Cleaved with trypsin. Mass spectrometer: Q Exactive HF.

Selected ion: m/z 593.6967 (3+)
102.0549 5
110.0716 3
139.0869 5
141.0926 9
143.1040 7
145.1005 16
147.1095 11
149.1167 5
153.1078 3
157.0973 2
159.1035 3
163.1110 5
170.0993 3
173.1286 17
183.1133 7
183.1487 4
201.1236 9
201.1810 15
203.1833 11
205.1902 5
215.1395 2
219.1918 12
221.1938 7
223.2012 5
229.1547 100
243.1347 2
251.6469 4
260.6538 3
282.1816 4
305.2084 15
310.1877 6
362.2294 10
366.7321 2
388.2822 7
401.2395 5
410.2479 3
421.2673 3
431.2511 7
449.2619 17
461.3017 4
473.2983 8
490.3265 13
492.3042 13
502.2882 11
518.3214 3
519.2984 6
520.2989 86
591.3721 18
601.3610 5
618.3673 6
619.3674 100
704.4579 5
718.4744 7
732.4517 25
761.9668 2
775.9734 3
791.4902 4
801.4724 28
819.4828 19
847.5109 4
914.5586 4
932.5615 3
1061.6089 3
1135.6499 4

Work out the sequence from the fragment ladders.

The 3+ precursor ion, m/z 593.6967, has neutral mass 1778.068 Da.

Reading from the C-terminal end, the y series starts at water plus a proton (19.018):
y2 229.1547: +210.1369 = maybe L/I + P; order not shown
y4 718.4744: +489.3197 = maybe G + K(+304.21); order not shown
y5 847.5109: +129.0365 = E
Beyond the last y ion, up to the whole peptide (MH+): 931.56 = an open gap

b series, N-terminal residue first, counted from a proton (1.007):
b1 362.2294: +361.2221 = G with the terminal +304.21
b2 449.2619: +87.0325 = S
b3 520.2989: +71.0370 = A
b4 619.3674: +99.0685 = V
b5 732.4517: +113.0843 = L/I
b6 819.4828: +87.0311 = S
b7 932.5615: +113.0787 = L/I
b8 1061.6089: +129.0474 = E

These steps get as far as (+304.21)-GSAVLSLE<gap 489.3197><gap 210.1369>, leaving the gaps open. Leu and Ile weigh the same, so both are written L.

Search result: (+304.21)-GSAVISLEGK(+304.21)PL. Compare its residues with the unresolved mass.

489.3197 = GK(+304.21) (calculated 489.322)
210.1369 = PL (calculated 210.137)
Its calculated mass is 1778.076 Da, and the precursor gives 1778.068.

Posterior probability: 99%
Marked peaks:
102.0549 imm(E)
173.1286 internal-IS-CO
183.1133 internal-IS-H2O
201.1236 internal-IS
215.1395 internal-LE-CO
229.1547 y2
243.1347 internal-LE
305.2084 intact tag
362.2294 b1
421.2673 a2
431.2511 b2-H2O
449.2619 b2
490.3265 internal-GK(+304.21)
492.3042 a3
502.2882 b3-H2O
520.2989 b3
591.3721 a4
601.3610 b4-H2O
619.3674 b4
704.4579 a5
718.4744 y4
732.4517 b5
775.9734 b10++
791.4902 a6
801.4724 b6-H2O
819.4828 b6
847.5109 y5
914.5586 b7-H2O
932.5615 b7
1061.6089 b8